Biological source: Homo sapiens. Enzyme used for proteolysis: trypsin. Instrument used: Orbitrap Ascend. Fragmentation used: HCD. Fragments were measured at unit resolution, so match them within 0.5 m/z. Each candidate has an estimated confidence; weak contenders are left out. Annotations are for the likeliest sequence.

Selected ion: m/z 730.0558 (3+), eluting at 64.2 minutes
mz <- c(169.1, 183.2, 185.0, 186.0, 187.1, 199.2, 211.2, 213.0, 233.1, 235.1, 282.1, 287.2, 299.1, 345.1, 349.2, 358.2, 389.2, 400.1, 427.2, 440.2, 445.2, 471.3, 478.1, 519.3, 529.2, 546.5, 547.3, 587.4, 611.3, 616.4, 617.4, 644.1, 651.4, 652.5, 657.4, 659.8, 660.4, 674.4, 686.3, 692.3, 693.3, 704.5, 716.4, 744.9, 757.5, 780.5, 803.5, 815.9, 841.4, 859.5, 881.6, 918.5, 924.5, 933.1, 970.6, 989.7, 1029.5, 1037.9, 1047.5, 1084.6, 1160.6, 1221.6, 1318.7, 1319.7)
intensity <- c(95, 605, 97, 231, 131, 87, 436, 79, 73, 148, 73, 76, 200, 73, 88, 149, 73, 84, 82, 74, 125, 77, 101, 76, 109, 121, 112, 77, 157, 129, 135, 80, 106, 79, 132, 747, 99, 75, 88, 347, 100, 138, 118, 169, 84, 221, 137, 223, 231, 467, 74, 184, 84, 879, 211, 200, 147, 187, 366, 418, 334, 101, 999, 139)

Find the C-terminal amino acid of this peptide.
Residue: arginine (R).

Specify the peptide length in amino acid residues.
20 residues.

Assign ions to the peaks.
345.1: y2 +C(+57.02)R(+10.01); 657.4: y5 +AQI; 841.4: y7 +IA; 970.6: y8 +E; 1084.6: y9 +N; 1221.6: y10 +H; 1318.7: y11 +P; 659.8: y11^2+; 716.4: y12^2+ +L; 478.1: y12^3+; 744.9: y13^2+ +G; 780.5: y14^2+ +A; 815.9: y15^2+ +A; 859.5: y16^2+ +S; 933.1: y17^2+ +F; 989.7: y18^2+ +I; 692.3: y19^3+ +P; 211.2: b2 +IP; 471.3: b4 +IF; 757.5: b8; 674.4: b13^2+; 183.2: a2; 611.3: y10^2+ or b6-H2O; 1319.7: y11 isotope

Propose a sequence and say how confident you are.
  IPIFSAAGLPHNEIAAQIC(+57.02)R(+10.01) - confident

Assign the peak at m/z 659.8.
It is y11^2+ at m/z 659.8: the last 11 residues (PHNEIAAQICR), charge 2+.

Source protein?
V-type proton ATPase subunit B, kidney isoform (ATP6V1B1, P15313), residues 183 to 202; number of other genes with the same peptide: 1.

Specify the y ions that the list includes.
y2, y5, y7, y8, y9, y10, y11, y12, y13, y14, y15, y16, y17, y18 and y19.

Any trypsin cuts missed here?
None were missed.